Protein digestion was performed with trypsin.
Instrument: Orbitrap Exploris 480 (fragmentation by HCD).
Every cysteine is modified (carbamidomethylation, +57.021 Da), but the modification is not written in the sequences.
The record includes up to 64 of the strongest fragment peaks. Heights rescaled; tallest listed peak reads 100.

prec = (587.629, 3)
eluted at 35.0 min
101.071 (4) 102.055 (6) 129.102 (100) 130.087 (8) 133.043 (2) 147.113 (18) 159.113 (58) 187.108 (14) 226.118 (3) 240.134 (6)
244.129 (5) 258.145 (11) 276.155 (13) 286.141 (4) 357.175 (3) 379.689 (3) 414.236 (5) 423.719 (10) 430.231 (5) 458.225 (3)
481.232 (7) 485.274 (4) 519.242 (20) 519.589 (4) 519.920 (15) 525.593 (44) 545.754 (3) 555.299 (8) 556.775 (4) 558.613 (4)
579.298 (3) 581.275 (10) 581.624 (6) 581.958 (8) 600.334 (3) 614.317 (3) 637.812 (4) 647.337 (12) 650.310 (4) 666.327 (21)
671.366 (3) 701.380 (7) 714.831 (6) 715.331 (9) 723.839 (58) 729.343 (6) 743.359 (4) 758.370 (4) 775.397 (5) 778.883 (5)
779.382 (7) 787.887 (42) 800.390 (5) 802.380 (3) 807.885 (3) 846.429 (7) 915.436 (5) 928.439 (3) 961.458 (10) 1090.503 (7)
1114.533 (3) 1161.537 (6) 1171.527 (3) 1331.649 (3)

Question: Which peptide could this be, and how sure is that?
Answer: SVKDGLAEDAQKGGEEK (very high)

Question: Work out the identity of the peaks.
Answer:
* 129.102 = y(1)-H2O
* 159.113 = a(2)
* 723.839 = y(14)(2+)
* 525.593 = y(15)(3+)
* 787.887 = y(15)(2+)
* 666.327 = y(13)(2+)
* 519.242 = y(5)
* 147.113 = y(1)
* 187.108 = b(2)
* 276.155 = y(2)
* 647.337 = y(6)
* 258.145 = y(2)-H2O
* 581.275 = y(11)(2+)
* 961.458 = y(9)
* 423.719 = y(8)(2+)
* 715.331 = y(14)-NH3(2+)
* 130.087 = y(1)-NH3
* 581.958 = p-NH3(3+)
* 846.429 = y(8)
* 779.382 = y(15)-NH3(2+)
* 1090.503 = y(10)
* 481.232 = y(9)(2+)
* 1161.537 = y(11)
* 102.055 = Imm-E
* 581.624 = p-H2O(3+)
* 714.831 = y(14)-H2O(2+)
* 915.436 = b(9)
* 775.397 = y(7)
* 430.231 = b(4)
* 778.883 = y(15)-H2O(2+)
* 244.129 = b(5)(2+)
* 414.236 = internal-KDGL
* 637.812 = y(12)(2+)
* 743.359 = b(15)(2+)
* 286.141 = internal-DGL
* 101.071 = Imm-Q
* 558.613 = y(16)(3+)
* 758.370 = y(7)-NH3
* 807.885 = b(16)(2+)
* 357.175 = internal-DGLA
* 1114.533 = b(11)
* 458.225 = b(9)(2+)
* 545.754 = y(10)(2+)
* 600.334 = b(6)
* 1331.649 = y(13)
* 379.689 = y(7)-NH3(2+)
* 671.366 = b(7)